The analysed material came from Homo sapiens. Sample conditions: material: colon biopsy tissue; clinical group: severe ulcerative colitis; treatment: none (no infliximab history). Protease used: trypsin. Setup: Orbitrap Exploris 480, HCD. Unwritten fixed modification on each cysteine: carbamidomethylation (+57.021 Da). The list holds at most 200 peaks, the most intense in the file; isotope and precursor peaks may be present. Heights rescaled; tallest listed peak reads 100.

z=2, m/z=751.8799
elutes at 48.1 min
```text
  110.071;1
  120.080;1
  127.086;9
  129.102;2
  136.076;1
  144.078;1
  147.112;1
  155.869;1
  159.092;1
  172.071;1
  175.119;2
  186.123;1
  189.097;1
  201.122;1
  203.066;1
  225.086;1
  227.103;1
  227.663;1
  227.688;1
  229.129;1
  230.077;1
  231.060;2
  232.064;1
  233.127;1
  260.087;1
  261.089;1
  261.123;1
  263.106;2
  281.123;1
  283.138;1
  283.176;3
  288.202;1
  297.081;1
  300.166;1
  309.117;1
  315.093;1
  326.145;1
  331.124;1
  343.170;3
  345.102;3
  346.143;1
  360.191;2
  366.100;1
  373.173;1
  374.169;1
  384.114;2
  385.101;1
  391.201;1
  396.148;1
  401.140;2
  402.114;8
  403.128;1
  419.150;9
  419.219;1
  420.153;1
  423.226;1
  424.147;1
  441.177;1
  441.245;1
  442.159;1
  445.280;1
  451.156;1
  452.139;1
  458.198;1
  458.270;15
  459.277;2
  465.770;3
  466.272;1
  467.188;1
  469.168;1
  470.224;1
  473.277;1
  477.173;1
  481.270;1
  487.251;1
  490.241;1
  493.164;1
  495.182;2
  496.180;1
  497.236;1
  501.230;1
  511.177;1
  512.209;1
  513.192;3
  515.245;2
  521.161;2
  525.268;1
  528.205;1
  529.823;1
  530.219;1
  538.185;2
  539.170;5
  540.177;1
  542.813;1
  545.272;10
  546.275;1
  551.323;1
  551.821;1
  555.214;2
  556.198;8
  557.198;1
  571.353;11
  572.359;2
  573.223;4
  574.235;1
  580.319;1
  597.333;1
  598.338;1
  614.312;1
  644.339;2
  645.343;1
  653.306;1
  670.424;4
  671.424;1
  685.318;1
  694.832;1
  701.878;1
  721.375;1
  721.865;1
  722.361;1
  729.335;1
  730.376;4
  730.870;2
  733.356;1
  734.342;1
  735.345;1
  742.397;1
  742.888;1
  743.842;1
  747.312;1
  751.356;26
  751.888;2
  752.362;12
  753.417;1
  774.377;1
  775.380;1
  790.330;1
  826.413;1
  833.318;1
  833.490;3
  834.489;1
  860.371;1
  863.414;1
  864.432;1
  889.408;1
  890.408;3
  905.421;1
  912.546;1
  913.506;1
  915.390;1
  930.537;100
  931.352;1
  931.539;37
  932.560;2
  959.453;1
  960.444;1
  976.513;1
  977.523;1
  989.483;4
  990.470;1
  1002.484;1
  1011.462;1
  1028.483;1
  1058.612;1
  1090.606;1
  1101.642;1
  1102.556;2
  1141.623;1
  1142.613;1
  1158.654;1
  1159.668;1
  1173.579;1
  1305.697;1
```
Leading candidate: DDNGK(carb)PYVLPSVR
Confidence in the match: highly likely, 90%
Elemental formula: C65H103N19O22
Calculated monoisotopic mass: 1501.7525 Da
Error: -4.8 ppm
Bonds covered: 9 of 12
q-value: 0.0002
From protein: Aspartate aminotransferase, mitochondrial (GOT2, P00505)
Position in protein: 69-81
Protein's organism: Homo sapiens
Measured neutral mass: 1501.745 Da
Stretches of unproven order: P10-V12
Ions assigned: y_8 at 930.537, y_8 13C at 931.539, y_4 at 458.270, y_5 at 571.353, b_5-NH3 at 556.198, b_5 at 573.223, y_6 at 670.424, y_8^2+ at 465.770, y_7 at 833.490, b_3 at 345.102, int. NGK(carb) at 343.170, y_5 13C at 572.359, y_1 at 175.119, b_4-H2O at 384.114, y_4 13C at 459.277, b_2 at 231.060, int. PYV at 360.191, b_5-H2O at 555.214, y_10 at 1158.654, b_5-NH3 13C at 557.198, y_4-NH3 at 441.245, int. GK(carb) at 229.129, y_8^2+ 13C at 466.272, int. PY at 261.123, y_6 13C at 671.424, y_7 13C at 834.489, y_9^2+ at 551.323, int. NG at 172.071, int. PYVL at 473.277, y_9 at 1101.642, int. PY-CO at 233.127, y_9-NH3^2+ at 542.813, b_4-NH3 at 385.101, y_8-NH3 at 913.506, y_10-NH3 at 1141.623, imm Y at 136.076, a_2 at 203.066, int. DN at 230.077, b_2 13C at 232.064, b_8-NH3^2+ at 458.198, y_9^2+ 13C at 551.821